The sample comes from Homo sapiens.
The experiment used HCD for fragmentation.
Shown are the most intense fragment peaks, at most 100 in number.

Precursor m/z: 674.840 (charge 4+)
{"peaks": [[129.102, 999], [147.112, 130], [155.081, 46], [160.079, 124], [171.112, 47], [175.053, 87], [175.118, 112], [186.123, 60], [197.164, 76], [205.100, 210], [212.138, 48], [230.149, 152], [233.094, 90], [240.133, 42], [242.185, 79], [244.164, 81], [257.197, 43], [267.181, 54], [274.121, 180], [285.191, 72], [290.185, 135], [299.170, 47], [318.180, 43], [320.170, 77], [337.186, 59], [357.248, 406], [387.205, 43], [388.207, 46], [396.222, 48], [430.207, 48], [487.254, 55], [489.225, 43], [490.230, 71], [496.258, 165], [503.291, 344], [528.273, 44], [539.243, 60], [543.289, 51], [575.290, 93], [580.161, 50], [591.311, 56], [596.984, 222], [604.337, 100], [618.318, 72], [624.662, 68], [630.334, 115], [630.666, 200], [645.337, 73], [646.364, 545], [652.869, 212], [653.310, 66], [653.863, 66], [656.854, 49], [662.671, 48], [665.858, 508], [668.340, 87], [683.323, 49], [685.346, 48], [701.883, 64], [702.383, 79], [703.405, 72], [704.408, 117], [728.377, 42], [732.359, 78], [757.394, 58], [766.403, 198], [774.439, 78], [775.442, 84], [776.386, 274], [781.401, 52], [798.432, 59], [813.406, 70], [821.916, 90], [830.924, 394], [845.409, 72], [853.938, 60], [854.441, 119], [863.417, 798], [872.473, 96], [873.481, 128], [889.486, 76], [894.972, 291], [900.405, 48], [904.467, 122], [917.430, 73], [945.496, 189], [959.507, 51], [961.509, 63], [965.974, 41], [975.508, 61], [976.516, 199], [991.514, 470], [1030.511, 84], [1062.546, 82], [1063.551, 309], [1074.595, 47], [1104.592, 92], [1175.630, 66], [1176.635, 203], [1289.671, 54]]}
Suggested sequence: YQ(+0.98)GPTKMTKEELNALKSTGDGTLGR
P(correct): 0.60
Competing matches: YQGPTKMTKEELNALKSTGDGTLGR as its M+1 isotope 0.30
From protein: Leucine-rich repeat flightless-interacting protein 1 (LRRFIP1, Q32MZ4); Neutral mass: 2695.331 Da
Fragment annotation for the leading candidate: 175.118: y1+ +R, 503.291: y5+, 618.318: y6+ +D, 776.386: y8+ +TG, 863.417: y9+ +S, 991.514: y10+ +K, 496.258: y10++, 1104.592: y11+ +L, 1175.630: y12+ +A, 1289.671: y13+ +N, 645.337: y13++, 701.883: y14++ +L, 766.403: y15++ +E, 830.924: y16++ +E, 894.972: y17++ +K, 596.984: y17+++, 945.496: y18++ +T, 630.666: y18+++, 845.409: y9-H2O+, 487.254: y10-H2O++, 757.394: y15-H2O++, 821.916: y16-H2O++, 299.170: internal LNA, 490.230: internal MTKE, 702.383: y14++ isotope